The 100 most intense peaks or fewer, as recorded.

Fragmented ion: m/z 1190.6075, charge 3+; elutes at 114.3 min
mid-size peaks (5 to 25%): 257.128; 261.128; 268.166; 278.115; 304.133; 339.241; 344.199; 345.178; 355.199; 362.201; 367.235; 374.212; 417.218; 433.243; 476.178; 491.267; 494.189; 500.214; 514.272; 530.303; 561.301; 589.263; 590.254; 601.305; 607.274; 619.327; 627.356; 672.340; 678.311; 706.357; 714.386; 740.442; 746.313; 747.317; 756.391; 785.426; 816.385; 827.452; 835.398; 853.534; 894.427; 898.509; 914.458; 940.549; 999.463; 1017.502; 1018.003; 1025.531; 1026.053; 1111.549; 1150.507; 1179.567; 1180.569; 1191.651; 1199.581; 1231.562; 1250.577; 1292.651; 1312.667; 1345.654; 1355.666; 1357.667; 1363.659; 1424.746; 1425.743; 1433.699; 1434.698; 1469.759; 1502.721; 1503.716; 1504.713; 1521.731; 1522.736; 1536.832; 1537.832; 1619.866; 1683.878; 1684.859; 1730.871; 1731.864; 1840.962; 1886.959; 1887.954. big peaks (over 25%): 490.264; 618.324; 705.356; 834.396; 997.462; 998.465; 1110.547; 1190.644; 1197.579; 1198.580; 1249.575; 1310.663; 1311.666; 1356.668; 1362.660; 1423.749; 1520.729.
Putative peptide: ESYNLADDKNVIASPLGVM(ox)LLLSLYESGAGAQSK
ID confidence: very strong
Lower-ranked matches: -
Modifications: oxidation on M19
Formula: C156H253N39O54S
Mass error: +1.0 ppm
Share of listed intensity explained: 80%
Bonds covered: 23 of 33
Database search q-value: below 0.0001
Neutral mass: 3568.801 Da
Ions assigned: 1197.58 -> y12, 997.46 -> y10, 1310.66 -> y13, 1198.58 -> y12 isotope, 705.36 -> y8, 1110.55 -> y11, 1311.67 -> y13 isotope, 834.40 -> y9, 998.47 -> y10 isotope, 490.26 -> y5, 618.32 -> y7, 1520.73 -> b14, 1423.75 -> y14, 1362.66 -> b12, 1249.58 -> b11, 1433.70 -> b13, 304.13 -> int(GVM(ox)), 1521.73 -> b14 isotope, 514.27 -> int(PLGVM(ox)), 1111.55 -> y11 isotope, 1424.75 -> y14 isotope, 268.17 -> int(PLG), 362.20 -> y3, 374.21 -> int(M(ox)LL), 1199.58 -> y12 2nd isotope, 1363.66 -> b12 isotope, 706.36 -> y8 isotope, 1434.70 -> b13 isotope, 1250.58 -> b11 isotope, 1536.83 -> y15, 627.36 -> int(PLGVM(ox)L), 835.40 -> y9 isotope, 561.30 -> y6, 1502.72 -> b14-18, 367.24 -> int(PLGV), 1683.88 -> y16, 433.24 -> y4, 1312.67 -> y13 2nd isotope, 589.26 -> b5-18, 1503.72 -> b14-18 isotope, 1537.83 -> y15 isotope, 261.13 -> int(M(ox)L), 607.27 -> b5, 417.22 -> int(LGVM(ox)), 345.18 -> y3-17, 1730.87 -> b16, 619.33 -> y7 isotope, 1619.87 -> y16-64, 1150.51 -> b10, 1731.86 -> b16 isotope, 491.27 -> y5 isotope, 1522.74 -> b14 2nd isotope, 999.46 -> y10 2nd isotope, 494.19 -> b4, 476.18 -> b4-18, 1017.50 -> b19^2+, 278.12 -> int(YN), 1425.74 -> y14 2nd isotope, 816.39 -> y9-18, 1018.00 -> b19^2+ isotope, 355.20 -> int(SPLG), 1504.71 -> b14-18 2nd isotope, 678.31 -> b6, 1179.57 -> y12-18, 1231.56 -> b11-18, 1887.95 -> b18 isotope, 1292.65 -> y13-18, 1886.96 -> b18, 1180.57 -> y12-18 isotope

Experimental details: The sample is from Bombyx mori. Sample conditions: material: whole animal; time: pupa, day 3 post-pupation; stage: pupa. The protein sample was treated with trypsin for digestion. MS2 spectra: HCD, acquired on Orbitrap Exploris 480.